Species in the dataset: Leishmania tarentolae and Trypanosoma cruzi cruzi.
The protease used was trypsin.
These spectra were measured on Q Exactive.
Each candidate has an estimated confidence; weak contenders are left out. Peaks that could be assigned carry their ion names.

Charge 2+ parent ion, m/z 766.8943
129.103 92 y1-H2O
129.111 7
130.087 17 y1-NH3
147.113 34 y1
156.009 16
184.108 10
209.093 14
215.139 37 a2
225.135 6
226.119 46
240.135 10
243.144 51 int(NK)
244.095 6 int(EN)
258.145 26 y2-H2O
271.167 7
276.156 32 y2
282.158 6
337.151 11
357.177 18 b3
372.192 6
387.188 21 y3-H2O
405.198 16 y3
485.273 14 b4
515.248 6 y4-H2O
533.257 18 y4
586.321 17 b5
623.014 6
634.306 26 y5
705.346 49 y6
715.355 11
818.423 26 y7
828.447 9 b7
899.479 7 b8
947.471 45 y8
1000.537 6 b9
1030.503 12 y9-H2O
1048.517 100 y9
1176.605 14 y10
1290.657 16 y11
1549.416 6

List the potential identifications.
LENKTEIATQEEK
Certainty: almost certain, 99%

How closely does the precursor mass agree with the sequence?
The theoretical value, m/z 766.8938, yields a relative error of +0.7 ppm.

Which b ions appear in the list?
b3, b4, b5, b7, b8 and b9.

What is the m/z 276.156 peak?
The m/z 276.156 peak is y2, meaning the last 2 residues (EK), charge 1+.

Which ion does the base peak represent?
m/z 1048.517: y9, the last 9 residues (TEIATQEEK), charge 1+.